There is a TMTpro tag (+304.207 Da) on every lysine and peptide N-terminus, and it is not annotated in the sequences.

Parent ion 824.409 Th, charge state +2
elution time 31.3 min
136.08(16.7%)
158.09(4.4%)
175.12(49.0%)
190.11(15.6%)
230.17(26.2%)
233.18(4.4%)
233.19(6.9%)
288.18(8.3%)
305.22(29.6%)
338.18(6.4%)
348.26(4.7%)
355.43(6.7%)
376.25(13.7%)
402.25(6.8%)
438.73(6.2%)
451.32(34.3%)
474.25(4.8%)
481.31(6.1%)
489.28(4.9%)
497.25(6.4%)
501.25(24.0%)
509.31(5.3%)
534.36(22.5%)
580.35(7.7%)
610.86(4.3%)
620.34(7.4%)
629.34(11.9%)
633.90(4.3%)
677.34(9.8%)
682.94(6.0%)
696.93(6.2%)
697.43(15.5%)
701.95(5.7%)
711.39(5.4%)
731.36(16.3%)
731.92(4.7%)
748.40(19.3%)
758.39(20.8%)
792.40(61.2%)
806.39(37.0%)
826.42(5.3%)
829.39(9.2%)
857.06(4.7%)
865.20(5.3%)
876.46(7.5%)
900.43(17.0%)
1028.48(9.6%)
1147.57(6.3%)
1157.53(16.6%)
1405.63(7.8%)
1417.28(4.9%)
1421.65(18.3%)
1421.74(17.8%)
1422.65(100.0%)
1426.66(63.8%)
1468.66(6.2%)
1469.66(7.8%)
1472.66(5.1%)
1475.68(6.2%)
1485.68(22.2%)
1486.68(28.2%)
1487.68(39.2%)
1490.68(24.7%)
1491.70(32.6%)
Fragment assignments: 175.12 y1 +R, 338.18 y2 +Y, 501.25 y3 +Y, 829.39 y7, 900.43 y8 +A, 1028.48 y9 +Q, 1157.53 y10 +E, 620.34 b2 +WE, 748.40 b3 +Q, 876.46 b5 +AG, 1147.57 b8 +AAE, 158.09 y1-NH3, 136.08 Y immonium, 305.22 tag ion
Top hit: WEQAGAAEYYR 90%
Modified residues: only the fixed ones | Monoisotopic mass: 1646.8014 Da | Cleavages seen: 8 of 10 | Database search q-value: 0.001 | Order taken from the database: A6-E8

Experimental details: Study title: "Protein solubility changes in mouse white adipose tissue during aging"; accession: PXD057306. Species: Mus musculus. Sample conditions: run type: fraction series; material: white adipose tissue; fraction: basic pH reverse phase fraction 26. The peptides come from proteins digested with trypsin. The fragmentation method was HCD, and the measurements were made on Q Exactive HF.